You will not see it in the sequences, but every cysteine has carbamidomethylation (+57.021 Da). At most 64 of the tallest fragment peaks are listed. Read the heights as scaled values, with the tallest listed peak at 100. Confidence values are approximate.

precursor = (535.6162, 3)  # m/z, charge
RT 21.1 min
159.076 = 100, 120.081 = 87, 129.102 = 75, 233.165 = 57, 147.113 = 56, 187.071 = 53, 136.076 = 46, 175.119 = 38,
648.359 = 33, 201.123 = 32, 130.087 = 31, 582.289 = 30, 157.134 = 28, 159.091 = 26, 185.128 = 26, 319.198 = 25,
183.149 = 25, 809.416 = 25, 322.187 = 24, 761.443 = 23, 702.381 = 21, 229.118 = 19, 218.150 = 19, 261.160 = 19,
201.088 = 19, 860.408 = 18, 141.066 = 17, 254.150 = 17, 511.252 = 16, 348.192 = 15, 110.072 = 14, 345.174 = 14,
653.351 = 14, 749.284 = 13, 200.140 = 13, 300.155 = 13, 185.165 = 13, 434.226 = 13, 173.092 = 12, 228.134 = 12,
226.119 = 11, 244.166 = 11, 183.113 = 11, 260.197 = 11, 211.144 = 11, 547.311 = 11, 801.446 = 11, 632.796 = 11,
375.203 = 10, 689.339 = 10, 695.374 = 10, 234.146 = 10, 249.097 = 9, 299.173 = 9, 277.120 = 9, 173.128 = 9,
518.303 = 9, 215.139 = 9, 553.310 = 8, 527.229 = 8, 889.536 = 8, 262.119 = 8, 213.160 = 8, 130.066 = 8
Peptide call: DALAETDKITLDTAK
P(correct): 99%
Alternatives: none in contention
PTMs: none; Mass error: -2.3 ppm; Matched intensity: 38%; Cleavages seen: 11 of 14; Neutral mass: 1603.827 Da
Assigned peaks:
129.102 y1-H2O
130.087 y1-NH3
147.113 y1
159.076 a2
187.071 b2
200.140 y2-H2O
201.123 y2-NH3
218.150 y2
300.155 b3
319.198 y3
434.226 y4
547.311 y5
553.310 y10^2
648.359 y6
653.351 y12^2
761.443 y7
889.536 y8

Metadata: Enzyme used for proteolysis: trypsin. The spectra were recorded on Q Exactive.